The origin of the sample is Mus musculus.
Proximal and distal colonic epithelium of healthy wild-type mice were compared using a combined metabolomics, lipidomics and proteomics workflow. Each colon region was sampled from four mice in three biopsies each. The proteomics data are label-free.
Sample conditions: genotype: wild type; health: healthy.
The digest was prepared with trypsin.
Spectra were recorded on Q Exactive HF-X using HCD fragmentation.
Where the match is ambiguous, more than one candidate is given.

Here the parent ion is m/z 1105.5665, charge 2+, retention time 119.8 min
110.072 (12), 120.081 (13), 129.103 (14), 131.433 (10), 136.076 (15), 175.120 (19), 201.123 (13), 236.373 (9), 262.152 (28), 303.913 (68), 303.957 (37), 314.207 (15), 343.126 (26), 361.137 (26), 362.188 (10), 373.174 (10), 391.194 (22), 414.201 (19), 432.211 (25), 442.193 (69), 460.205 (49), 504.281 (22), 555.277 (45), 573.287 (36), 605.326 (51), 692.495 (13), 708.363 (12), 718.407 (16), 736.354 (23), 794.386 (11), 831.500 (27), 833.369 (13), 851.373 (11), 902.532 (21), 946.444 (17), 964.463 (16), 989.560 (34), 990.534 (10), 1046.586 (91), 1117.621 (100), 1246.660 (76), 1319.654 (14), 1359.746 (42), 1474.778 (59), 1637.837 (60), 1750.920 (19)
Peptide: SGDTVLYDLEAGSALLTLESR
Conf.: near certain
Runners-up: none found
Mods: none
Theoretical neutral mass: 2209.1114 Da
Backbone bonds with an ion: 17 of 20
Observed mass: 2209.118 Da
Fragment annotation:
m/z 175.12: y1
m/z 262.15: y2
m/z 391.19: y3
m/z 504.28: y4
m/z 605.33: y5
m/z 718.41: y6
m/z 831.50: y7
m/z 902.53: y8
m/z 989.56: y9
m/z 1046.59: y10
m/z 1117.62: y11
m/z 1246.66: y12
m/z 1359.75: y13
m/z 1474.78: y14
m/z 1637.84: y15
m/z 1750.92: y16
m/z 361.14: b4
m/z 460.21: b5
m/z 573.29: b6
m/z 736.35: b7
m/z 851.37: b8
m/z 964.46: b9
m/z 343.13: b4-H2O
m/z 442.19: b5-H2O
m/z 555.28: b6-H2O
m/z 833.37: b8-H2O
m/z 946.44: b9-H2O
m/z 432.21: a5
m/z 201.12: int TV
m/z 314.21: int TVL
m/z 373.17: int GDTV
m/z 136.08: imm Y